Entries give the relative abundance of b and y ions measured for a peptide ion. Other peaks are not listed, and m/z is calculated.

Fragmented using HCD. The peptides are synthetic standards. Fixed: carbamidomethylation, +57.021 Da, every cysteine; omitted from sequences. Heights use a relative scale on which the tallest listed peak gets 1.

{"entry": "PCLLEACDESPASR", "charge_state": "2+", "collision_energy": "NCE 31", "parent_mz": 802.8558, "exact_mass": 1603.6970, "peak_list": [[175.119, 0.120, "y1"], [258.091, 1.000, "b2"], [262.151, 0.040, "y2"], [333.188, 0.020, "y3"], [371.175, 0.900, "b3"], [430.241, 0.190, "y4"], [484.259, 0.190, "b4"], [517.273, 0.230, "y5"], [613.301, 0.120, "b5"], [617.772, 0.020, "y11++"], [646.315, 0.270, "y6"], [684.339, 0.060, "b6"], [761.342, 0.150, "y7"], [921.373, 0.460, "y8"], [992.410, 0.790, "y9"], [1088.439, 0.030, "b9"], [1121.453, 0.760, "y10"], [1175.471, 0.020, "b10"], [1234.537, 0.610, "y11"], [1347.621, 0.450, "y12"], [1507.652, 0.120, "y13"]]}

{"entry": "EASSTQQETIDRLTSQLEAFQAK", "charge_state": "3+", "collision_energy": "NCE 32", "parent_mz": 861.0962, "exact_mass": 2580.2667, "peak_list": [[147.113, 0.240, "y1"], [201.087, 0.590, "b2"], [218.150, 0.520, "y2"], [288.119, 0.140, "b3"], [346.208, 0.370, "y3"], [375.151, 0.070, "b4"], [476.199, 0.060, "b5"], [493.277, 0.440, "y4"], [564.314, 0.640, "y5"], [693.357, 0.530, "y6"], [696.386, 0.320, "y12++"], [732.316, 0.040, "b7"], [753.899, 0.350, "y13++"], [806.441, 0.320, "y7"], [810.441, 0.350, "y14++"], [860.965, 1.000, "y15++"], [925.486, 0.970, "y16++"], [934.499, 0.120, "y8"], [944.966, 0.040, "b17++"], [989.516, 0.970, "y17++"], [1021.531, 0.390, "y9"], [1053.545, 0.610, "y18++"], [1104.069, 0.490, "y19++"], [1122.579, 0.190, "y10"], [1147.585, 0.280, "y20++"], [1182.569, 0.110, "b21++"], [1191.101, 0.440, "y21++"], [1235.663, 0.050, "y11"], [1391.764, 0.090, "y12"], [1720.923, 0.030, "y15"]]}

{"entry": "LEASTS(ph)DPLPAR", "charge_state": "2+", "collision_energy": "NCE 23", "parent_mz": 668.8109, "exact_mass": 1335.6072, "peak_list": [[175.119, 0.110, "y1"], [243.134, 0.990, "b2"], [314.171, 0.450, "b3"], [343.209, 1.000, "y3"], [401.203, 0.230, "b4"], [512.229, 0.060, "y9++"], [547.748, 0.710, "y10++"], [553.346, 0.690, "y5"], [612.269, 0.220, "y11++"], [784.276, 0.290, "b7"], [835.371, 0.230, "y7"], [936.419, 0.170, "y8"], [994.413, 0.230, "b9"], [1023.451, 0.480, "y9"], [1094.488, 0.880, "y10"]]}

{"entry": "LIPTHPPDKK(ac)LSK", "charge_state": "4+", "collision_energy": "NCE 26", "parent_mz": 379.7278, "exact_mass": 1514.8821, "peak_list": [[147.113, 0.100, "y1"], [227.175, 0.130, "b2"], [234.145, 0.060, "y2"], [318.859, 0.040, "y8+++"], [323.218, 0.030, "y5++"], [347.229, 0.040, "y3"], [364.545, 0.050, "y9+++"], [398.228, 0.010, "y10+++"], [429.258, 0.110, "y7++"], [430.579, 1.000, "y11+++"], [477.785, 0.780, "y8++"], [517.334, 0.060, "y4"], [546.314, 0.190, "y9++"], [596.838, 0.160, "y10++"], [645.429, 0.010, "y5"], [760.456, 0.030, "y6"], [857.509, 0.110, "y7"], [954.562, 0.250, "y8"]]}

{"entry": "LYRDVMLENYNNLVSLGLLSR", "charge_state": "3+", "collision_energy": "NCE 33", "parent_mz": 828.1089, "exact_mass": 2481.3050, "peak_list": [[175.119, 0.100, "y1"], [262.151, 0.090, "y2"], [277.155, 0.010, "b2"], [375.235, 0.100, "y3"], [433.256, 0.030, "b3"], [488.319, 0.060, "y4"], [510.763, 0.020, "b8++"], [545.341, 0.450, "y5"], [548.283, 0.070, "b4"], [567.784, 0.030, "b9++"], [647.351, 0.120, "b5"], [649.316, 0.070, "b10++"], [658.425, 0.190, "y6"], [706.337, 0.040, "b11++"], [745.457, 1.000, "y7"], [763.359, 0.070, "b12++"], [778.392, 0.290, "b6"], [819.901, 0.080, "b13++"], [844.525, 0.880, "y8"], [891.476, 0.260, "b7"], [957.609, 0.180, "y9"], [1020.518, 0.270, "b8"], [1071.652, 0.150, "y10"], [1134.561, 0.280, "b9"], [1185.695, 0.130, "y11"], [1297.625, 0.070, "b10"], [1348.758, 0.020, "y12"], [1411.667, 0.050, "b11"], [1462.801, 0.020, "y13"], [1525.710, 0.050, "b12"]]}

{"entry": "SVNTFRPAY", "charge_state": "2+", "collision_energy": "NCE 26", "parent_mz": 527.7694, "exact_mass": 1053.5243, "peak_list": [[182.081, 0.090, "y1"], [187.108, 0.330, "b2"], [301.151, 0.070, "b3"], [350.171, 0.090, "y3"], [377.698, 0.010, "y6++"], [402.198, 0.040, "b4"], [434.719, 0.060, "y7++"], [506.272, 0.100, "y4"], [653.341, 0.300, "y5"], [705.368, 0.100, "b6"], [754.388, 0.250, "y6"], [868.431, 1.000, "y7"], [873.458, 0.040, "b8"]]}

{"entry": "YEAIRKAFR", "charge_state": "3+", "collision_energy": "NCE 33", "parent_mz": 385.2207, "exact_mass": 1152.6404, "peak_list": [[175.119, 0.155, "y1"], [293.113, 0.048, "b2"], [322.187, 0.036, "y2"], [339.214, 0.036, "y5++"], [393.224, 0.060, "y3"], [395.756, 0.071, "y6++"], [431.275, 0.905, "y7++"], [495.796, 1.000, "y8++"], [521.319, 0.107, "y4"]]}

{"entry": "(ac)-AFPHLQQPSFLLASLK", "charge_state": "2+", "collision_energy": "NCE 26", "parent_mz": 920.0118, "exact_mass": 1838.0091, "peak_list": [[147.113, 0.070, "y1"], [260.197, 0.050, "y2"], [347.229, 0.130, "y3"], [418.266, 0.090, "y4"], [495.235, 0.160, "b4"], [531.350, 0.090, "y5"], [608.319, 0.140, "b5"], [654.840, 0.040, "b11++"], [711.382, 0.050, "b12++"], [736.378, 0.140, "b6"], [741.427, 0.080, "y13++"], [789.954, 1.000, "y14++"], [863.488, 0.210, "y15++"], [864.436, 0.240, "b7"], [975.587, 0.300, "y9"], [1103.646, 0.100, "y10"], [1231.704, 0.140, "y11"], [1308.674, 0.050, "b11"], [1344.789, 0.070, "y12"], [1421.758, 0.040, "b12"], [1492.795, 0.040, "b13"]]}